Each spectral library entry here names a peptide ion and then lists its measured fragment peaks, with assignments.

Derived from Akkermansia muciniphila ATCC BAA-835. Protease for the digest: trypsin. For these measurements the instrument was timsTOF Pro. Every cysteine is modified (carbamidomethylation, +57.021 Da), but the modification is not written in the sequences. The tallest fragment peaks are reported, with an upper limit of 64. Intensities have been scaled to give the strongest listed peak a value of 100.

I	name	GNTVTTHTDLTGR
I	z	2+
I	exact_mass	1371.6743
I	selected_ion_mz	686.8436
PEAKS
[273.121, 2] b3
[473.233, 1] b5
[501.252, 1] y9^2
[561.297, 1] y5
[601.309, 1] y11^2
[662.344, 5] y6
[669.329, 1]
[677.836, 5] prec-H2O^2
[799.399, 4] y7
[900.450, 3] y8
[983.486, 2] y9-H2O
[1001.498, 5] y9
[1100.570, 1] y10
[1337.647, 2]
[1354.665, 9]
[1372.677, 100] prec
Conf.: 99%

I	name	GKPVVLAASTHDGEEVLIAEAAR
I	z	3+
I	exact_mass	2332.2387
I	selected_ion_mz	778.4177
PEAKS
[270.106, 2]
[271.109, 3]
[317.194, 2] y3
[318.139, 5]
[341.183, 2]
[364.150, 11]
[369.180, 2]
[398.277, 3]
[399.206, 6]
[409.278, 5] int. PVVL
[446.234, 4] y4
[481.309, 5] b5
[512.291, 3]
[517.267, 10] y5
[547.779, 2]
[589.317, 2]
[594.395, 7] b6
[595.799, 44]
[630.353, 12] y6
[633.256, 2]
[653.811, 5]
[665.430, 3] b7
[675.357, 4]
[681.851, 3] b14^2
[714.303, 3]
[732.319, 4]
[743.436, 5] y7
[755.877, 3] y14^2
[757.362, 2]
[759.860, 2]
[760.890, 3]
[769.366, 5]
[769.852, 6]
[771.386, 2]
[772.419, 6] prec-H2O^3
[780.388, 5]
[795.912, 8] b16^2
[799.391, 2] y15^2
[799.903, 5]
[800.888, 3]
[822.419, 11]
[842.509, 4] y8
[852.457, 5] b17^2
[909.493, 3]
[921.492, 6]
[926.975, 11] y18^2
[971.550, 2] y9
[978.002, 2]
[1190.593, 100]
[1353.652, 32]
[1491.739, 5] b15
[1536.727, 22]
[1554.732, 42]
[1668.805, 7]
[1668.820, 7] y16
[1739.853, 19] y17
[1853.947, 5]
[1951.999, 18] y19
[2051.080, 3] y20
[2130.114, 3] y21-H2O
[2148.120, 67] y21
[2316.222, 6]
[2316.235, 6]
[2333.246, 74] prec
Conf.: 99%